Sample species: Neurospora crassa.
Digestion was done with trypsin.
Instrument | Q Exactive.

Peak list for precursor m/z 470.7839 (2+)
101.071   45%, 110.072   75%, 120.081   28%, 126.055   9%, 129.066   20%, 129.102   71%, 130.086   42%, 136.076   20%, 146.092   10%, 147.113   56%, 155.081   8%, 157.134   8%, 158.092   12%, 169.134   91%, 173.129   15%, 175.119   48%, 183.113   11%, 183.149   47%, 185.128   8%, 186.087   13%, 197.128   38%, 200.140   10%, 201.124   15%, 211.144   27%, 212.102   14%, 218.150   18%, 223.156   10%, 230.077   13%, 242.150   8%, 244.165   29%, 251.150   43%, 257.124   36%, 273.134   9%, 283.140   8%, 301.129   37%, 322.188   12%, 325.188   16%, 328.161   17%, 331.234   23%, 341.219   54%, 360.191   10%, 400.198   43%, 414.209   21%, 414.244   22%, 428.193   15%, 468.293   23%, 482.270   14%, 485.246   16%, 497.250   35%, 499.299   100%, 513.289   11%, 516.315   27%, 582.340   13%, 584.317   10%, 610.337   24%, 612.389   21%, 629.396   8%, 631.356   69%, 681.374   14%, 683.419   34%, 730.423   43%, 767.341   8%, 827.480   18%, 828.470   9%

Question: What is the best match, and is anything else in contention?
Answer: LPVYHLAK - 99%

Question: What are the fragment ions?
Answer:
m/z 147.11: y(1)
m/z 218.15: y(2)
m/z 331.23: y(3)
m/z 468.29: y(4)
m/z 631.36: y(5)
m/z 730.42: y(6)
m/z 827.48: y(7)
m/z 414.24: y(7)(2+)
m/z 211.14: b(2)
m/z 610.34: b(5)
m/z 129.10: y(1)-H2O
m/z 130.09: y(1)-NH3
m/z 200.14: y(2)-H2O
m/z 201.12: y(2)-NH3
m/z 183.15: a(2)
m/z 582.34: a(5)
m/z 322.19: int(HLA)
m/z 360.19: int(PVY)
m/z 400.20: int(VYH)
m/z 497.25: int(PVYH)
m/z 681.37: int(PVYHLA)
m/z 110.07: imm(H)
m/z 136.08: imm(Y)

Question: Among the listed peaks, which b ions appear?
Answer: b2 and b5.